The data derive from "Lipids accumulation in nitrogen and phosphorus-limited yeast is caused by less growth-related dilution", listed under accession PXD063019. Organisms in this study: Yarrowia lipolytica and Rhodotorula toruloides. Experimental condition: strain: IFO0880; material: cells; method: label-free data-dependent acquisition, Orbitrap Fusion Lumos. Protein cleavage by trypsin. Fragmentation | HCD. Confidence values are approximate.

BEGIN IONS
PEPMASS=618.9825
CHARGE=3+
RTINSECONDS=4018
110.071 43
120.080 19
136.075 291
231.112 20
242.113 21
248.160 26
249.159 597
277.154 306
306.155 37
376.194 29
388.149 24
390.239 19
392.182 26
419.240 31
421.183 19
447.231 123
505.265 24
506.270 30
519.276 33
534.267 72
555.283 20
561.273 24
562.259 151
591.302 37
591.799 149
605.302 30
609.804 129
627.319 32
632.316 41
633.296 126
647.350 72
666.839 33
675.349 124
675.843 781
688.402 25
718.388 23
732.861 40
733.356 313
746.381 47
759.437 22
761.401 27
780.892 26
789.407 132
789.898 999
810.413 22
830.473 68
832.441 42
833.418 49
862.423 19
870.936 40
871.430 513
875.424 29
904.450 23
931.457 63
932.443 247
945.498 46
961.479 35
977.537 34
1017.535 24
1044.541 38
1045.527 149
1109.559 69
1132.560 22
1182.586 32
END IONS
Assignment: IYLDPAHLGEIAN(deam)ANSR (confidence 99%)
Mods: deamidation on N13; Chemical formula: C81H127N23O27; Backbone bonds with an ion: 14 of 16; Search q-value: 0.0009; Measured neutral mass: 1853.926 Da
Assigned peaks: 110.071 imm. H, 136.075 imm. Y, 249.159 a(2), 277.154 b(2), 306.155 PAH internal, 376.194 y(3), 388.149 N(deam)ANS internal, 390.239 b(3), 392.182 YLD internal, 419.240 PAHL internal, 421.183 DPAH internal, 447.231 y(4), 505.265 b(4), 555.283 b(10)++, 562.259 y(5), 591.799 y(11)++, 605.302 PAHLGE internal, 627.319 y(12)++, 633.296 y(6), 647.350 b(12)++, 666.839 y(13)-H2O++, 675.843 y(13)++, 733.356 y(14)++, 746.381 y(7), 780.892 y(15)-H2O++, 789.898 y(15)++, 810.413 b(7), 862.423 y(16)-H2O++, 871.430 y(16)++, 875.424 y(8), 932.443 y(9), 1045.527 y(10), 1109.559 b(10), 1182.586 y(11)